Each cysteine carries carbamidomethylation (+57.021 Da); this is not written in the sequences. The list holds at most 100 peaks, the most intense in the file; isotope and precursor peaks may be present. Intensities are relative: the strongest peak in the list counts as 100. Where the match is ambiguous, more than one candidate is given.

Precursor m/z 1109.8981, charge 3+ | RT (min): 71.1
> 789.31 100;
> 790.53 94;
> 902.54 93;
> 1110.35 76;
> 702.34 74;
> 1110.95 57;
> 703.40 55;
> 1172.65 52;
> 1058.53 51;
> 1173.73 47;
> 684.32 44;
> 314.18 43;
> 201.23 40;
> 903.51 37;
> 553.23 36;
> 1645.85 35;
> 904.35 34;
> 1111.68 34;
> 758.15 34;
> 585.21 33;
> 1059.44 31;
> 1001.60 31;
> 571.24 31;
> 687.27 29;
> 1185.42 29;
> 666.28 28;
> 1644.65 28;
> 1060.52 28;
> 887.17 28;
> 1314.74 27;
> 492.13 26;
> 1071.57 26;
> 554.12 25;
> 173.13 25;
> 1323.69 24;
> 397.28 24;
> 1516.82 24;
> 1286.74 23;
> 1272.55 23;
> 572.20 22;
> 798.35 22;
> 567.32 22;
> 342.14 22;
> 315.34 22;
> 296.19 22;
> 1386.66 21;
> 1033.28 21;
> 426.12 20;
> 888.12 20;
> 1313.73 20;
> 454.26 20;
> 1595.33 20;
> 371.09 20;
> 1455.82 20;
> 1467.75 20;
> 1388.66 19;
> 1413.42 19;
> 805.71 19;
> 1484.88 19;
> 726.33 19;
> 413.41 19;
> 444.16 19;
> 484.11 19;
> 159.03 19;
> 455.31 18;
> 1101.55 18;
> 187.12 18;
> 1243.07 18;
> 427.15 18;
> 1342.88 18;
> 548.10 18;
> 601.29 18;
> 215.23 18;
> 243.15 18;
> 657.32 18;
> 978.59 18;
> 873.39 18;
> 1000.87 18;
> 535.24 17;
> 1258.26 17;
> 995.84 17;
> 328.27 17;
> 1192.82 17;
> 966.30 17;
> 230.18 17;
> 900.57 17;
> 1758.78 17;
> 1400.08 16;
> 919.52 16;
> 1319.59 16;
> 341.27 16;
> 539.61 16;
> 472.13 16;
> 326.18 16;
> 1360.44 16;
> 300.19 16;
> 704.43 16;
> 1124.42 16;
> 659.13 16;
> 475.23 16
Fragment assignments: 492.13 = y4, 702.34 = y6, 789.31 = y7, 902.54 = y8, 1001.60 = y9, 1058.53 = y10, 1172.65 = y11, 1386.66 = y13, 1644.65 = y15, 201.23 = b2, 314.18 = b3, 413.41 = b4, 571.24 = b6, 1185.42 = b11, 475.23 = y4-NH3, 296.19 = b3-H2O, 553.23 = b6-H2O, 666.28 = b7-H2O, 173.13 = a2, 684.32 = b7 or y6-H2O, 1313.73 = b25²⁺ or y24-H2O²⁺, 903.51 = y8 M+1, 1059.44 = y10 M+1, 1173.73 = y11 M+1
Top candidate: SLLVTGIPEDCGQAEIEETLNGVLSPLGPYR, 0.99
Monoisotopic mass: 3326.6704 Da
Matched intensity: 35%
Bond coverage: 14 of 30
Precursor neutral mass: 3326.672 Da

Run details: Species listed for the study: Homo sapiens and Human coronavirus OC43. Sample conditions: strain: HEK293; material: cells. For digestion, trypsin was used. Data were collected with HCD fragmentation on Orbitrap Fusion Lumos. Fragment tolerance: 0.5 m/z.